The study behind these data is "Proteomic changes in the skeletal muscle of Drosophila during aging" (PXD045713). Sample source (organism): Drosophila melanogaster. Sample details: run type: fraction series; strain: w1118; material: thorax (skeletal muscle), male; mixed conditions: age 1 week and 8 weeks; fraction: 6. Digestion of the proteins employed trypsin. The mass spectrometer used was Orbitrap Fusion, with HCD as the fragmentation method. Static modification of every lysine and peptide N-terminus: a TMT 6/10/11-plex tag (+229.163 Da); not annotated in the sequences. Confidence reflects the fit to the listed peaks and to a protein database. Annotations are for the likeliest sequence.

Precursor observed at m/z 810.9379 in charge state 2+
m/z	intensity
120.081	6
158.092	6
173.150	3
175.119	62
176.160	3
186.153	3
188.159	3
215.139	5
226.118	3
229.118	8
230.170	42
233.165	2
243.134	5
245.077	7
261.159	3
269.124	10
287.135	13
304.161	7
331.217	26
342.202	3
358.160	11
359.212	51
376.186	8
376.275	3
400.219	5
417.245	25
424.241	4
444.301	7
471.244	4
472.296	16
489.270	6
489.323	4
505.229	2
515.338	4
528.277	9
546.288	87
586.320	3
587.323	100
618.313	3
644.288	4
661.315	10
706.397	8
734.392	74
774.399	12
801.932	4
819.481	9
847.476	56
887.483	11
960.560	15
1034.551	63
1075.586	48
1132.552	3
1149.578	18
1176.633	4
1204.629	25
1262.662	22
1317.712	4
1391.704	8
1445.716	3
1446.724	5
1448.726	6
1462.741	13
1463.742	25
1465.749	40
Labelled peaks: 120.081 -> Imm-F, 158.092 -> y(1)-17, 175.119 -> y(1), 215.139 -> int(EI-28), 229.118 -> int(LD), 230.170 -> cleaved tag, 233.165 -> int(FI-28), 243.134 -> int(EI), 245.077 -> int(DE), 261.159 -> int(FI), 287.135 -> y(2)-17, 304.161 -> y(2), 331.217 -> a(1), 342.202 -> int(ILD), 358.160 -> int(LDE), 359.212 -> b(1), 376.186 -> int(LDF), 400.219 -> y(3)-17, 417.245 -> y(3), 444.301 -> a(2), 471.244 -> int(ILDE), 472.296 -> b(2), 489.270 -> int(LDFI), 528.277 -> y(4)-18, 546.288 -> y(4), 587.323 -> b(3), 644.288 -> y(5)-17, 661.315 -> y(5), 706.397 -> a(4), 734.392 -> b(4), 774.399 -> y(6), 801.932 -> precursor-18^2, 819.481 -> a(5), 847.476 -> b(5), 887.483 -> y(7), 960.560 -> b(6), 1034.551 -> y(8), 1075.586 -> b(7), 1132.552 -> y(9)-17, 1149.578 -> y(9), 1176.633 -> a(8), 1204.629 -> b(8), 1262.662 -> y(10), 1317.712 -> b(9)
Rank 1: ELDFILDEIER [confident, 99%]
Mods: only the fixed ones; Elemental formula: C70[13C]4H118N15[15N]O24; Theoretical neutral mass: 1619.8609 Da; Precursor mass error: +0.2 ppm; Matched intensity: 86%; Cleavages seen: 10 of 10; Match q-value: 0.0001; Taxon: Drosophila melanogaster; Observed mass: 1619.861 Da